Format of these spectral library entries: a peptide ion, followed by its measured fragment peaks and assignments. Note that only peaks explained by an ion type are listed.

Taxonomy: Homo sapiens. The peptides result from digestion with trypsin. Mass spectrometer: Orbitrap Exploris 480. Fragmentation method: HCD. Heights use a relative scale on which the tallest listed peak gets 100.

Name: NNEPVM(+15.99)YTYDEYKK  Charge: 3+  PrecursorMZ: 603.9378
pk 129.102 35 y1-H2O
pk 130.086 11 y1-NH3
pk 136.076 47 Imm-Y
pk 212.067 27 b2-NH3
pk 229.093 42 b2
pk 344.164 15 internal PVM(+15.99)
pk 358.135 24 b3
pk 484.894 11 y11^3+
pk 567.315 12 y4
pk 628.778 24 y9^2+
pk 646.314 16 y10-CH4SO^2+
pk 678.312 19 y10^2+
pk 682.341 19 y5
pk 701.288 11 b6
pk 726.838 100 y11^2+
pk 782.355 40 y12-H2O^2+
pk 845.405 44 y6
pk 946.452 32 y7
pk 1109.514 33 y8
Match confidence: firm, 99%

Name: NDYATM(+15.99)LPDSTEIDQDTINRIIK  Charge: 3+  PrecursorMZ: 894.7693
pk 136.076 26 Imm-Y
pk 147.113 2 y1
pk 202.082 7 a2
pk 207.113 2 internal YA-CO
pk 212.067 3 b2-H2O
pk 230.077 28 b2
pk 235.108 5 internal YA
pk 249.091 5 internal TM(+15.99)
pk 260.197 3 y2
pk 279.098 2 internal DY
pk 320.127 3 internal ATM(+15.99)
pk 362.175 3 internal TM(+15.99)L
pk 365.146 5 a3
pk 375.130 2 b3-H2O
pk 376.113 2 b3-NH3
pk 393.140 32 b3
pk 433.211 3 internal ATM(+15.99)L
pk 464.178 8 b4
pk 530.211 2 internal PDSTE
pk 547.214 2 b5-H2O
pk 565.225 3 b5
pk 643.426 2 y5
pk 694.251 5 b6-H2O
pk 712.261 5 b6
pk 807.334 5 b7-H2O
pk 823.444 7 y14^2+
pk 825.345 3 b7
pk 857.556 5 y7
pk 880.954 4 y15^2+
pk 889.099 5 prec-NH3^3+
pk 920.475 5 y16-H2O^2+
pk 929.481 100 y16^2+
pk 986.023 29 y17^2+
pk 1027.545 9 y18-CH4SO^2+
pk 1059.540 19 y18^2+
pk 1078.061 9 y19-CH4SO^2+
pk 1100.640 7 y9
pk 1110.065 45 y19^2+
pk 1113.585 5 y20-CH4SO^2+
pk 1136.578 5 y20-H2O^2+
pk 1145.584 28 y20^2+
Match confidence: firm, 99%